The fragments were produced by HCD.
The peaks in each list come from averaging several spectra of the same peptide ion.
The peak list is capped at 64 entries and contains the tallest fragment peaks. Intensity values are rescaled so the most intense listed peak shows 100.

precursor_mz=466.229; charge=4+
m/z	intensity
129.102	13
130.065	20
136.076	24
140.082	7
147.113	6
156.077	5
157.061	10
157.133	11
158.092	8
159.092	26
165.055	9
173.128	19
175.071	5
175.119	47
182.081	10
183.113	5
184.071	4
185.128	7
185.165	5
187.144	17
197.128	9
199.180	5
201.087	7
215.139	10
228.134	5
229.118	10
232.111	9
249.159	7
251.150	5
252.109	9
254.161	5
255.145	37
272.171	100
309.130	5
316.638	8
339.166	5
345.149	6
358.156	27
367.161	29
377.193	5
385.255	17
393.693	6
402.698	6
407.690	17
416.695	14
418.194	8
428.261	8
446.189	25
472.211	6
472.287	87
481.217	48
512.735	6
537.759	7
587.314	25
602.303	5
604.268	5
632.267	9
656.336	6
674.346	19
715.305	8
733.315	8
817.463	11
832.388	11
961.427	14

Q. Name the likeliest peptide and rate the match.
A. HNGHWTVELNSDSIPR [high]

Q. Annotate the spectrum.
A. {"y1": 175.12, "y2": 272.17, "y3": 385.26, "y4": 472.29, "y5": 587.31, "y6": 674.35, "b2": 252.11, "b3": 309.13, "b4": 446.19, "b5": 632.27, "b5^2+": 316.64, "b6": 733.32, "b6^2+": 367.16, "b7": 832.39, "b7^2+": 416.70, "b8": 961.43, "b8^2+": 481.22, "b9^2+": 537.76, "y1-NH3": 158.09, "y2-H2O": 254.16, "y2-NH3": 255.15, "y4-NH3^2+": 228.13, "y6-H2O": 656.34, "b6-H2O": 715.31, "b6-H2O^2+": 358.16, "b7-H2O^2+": 407.69, "b8-H2O^2+": 472.21, "a4": 418.19, "a5": 604.27, "internal VE": 229.12, "imm W": 159.09}

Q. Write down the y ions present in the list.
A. y1, y2, y3, y4, y5 and y6.